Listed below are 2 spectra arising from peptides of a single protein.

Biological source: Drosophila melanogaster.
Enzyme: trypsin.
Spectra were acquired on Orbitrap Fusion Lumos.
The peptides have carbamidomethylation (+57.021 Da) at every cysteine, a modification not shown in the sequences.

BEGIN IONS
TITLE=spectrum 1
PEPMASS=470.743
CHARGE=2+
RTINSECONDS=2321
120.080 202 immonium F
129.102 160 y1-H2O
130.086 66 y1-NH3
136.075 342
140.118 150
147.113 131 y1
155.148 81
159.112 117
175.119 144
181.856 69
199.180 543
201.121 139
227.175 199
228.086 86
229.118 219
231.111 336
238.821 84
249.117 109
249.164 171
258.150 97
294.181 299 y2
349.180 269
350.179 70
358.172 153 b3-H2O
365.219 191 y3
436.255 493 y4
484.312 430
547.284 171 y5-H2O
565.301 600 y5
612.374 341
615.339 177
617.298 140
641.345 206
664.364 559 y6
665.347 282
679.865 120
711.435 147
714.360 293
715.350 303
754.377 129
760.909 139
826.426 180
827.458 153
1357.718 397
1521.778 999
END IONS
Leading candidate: EFVEAAFK - secure, 99%

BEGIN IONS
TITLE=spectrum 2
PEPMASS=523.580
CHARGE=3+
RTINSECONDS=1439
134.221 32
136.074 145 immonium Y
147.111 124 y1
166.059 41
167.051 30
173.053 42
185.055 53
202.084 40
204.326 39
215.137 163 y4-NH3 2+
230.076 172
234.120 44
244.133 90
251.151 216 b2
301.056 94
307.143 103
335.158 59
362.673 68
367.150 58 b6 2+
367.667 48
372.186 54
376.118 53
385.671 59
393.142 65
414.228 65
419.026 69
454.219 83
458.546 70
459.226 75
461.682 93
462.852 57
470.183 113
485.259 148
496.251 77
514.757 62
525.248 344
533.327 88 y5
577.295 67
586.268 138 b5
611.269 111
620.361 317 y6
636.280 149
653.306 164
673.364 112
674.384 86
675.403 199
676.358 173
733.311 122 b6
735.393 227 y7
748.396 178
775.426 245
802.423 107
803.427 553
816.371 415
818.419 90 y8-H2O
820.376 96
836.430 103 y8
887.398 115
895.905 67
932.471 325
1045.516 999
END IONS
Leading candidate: LHYGDM(+15.99)TDSSSLVK - secure, 99%

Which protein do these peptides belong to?
GDP-mannose 4,6 dehydratase (Gmd, Q9VMW9).

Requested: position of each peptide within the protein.
LHYGDMTDSSSLVK (105-118), EFVEAAFK (306-313).

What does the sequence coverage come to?
Coverage by residue: 22 of 395 (6%).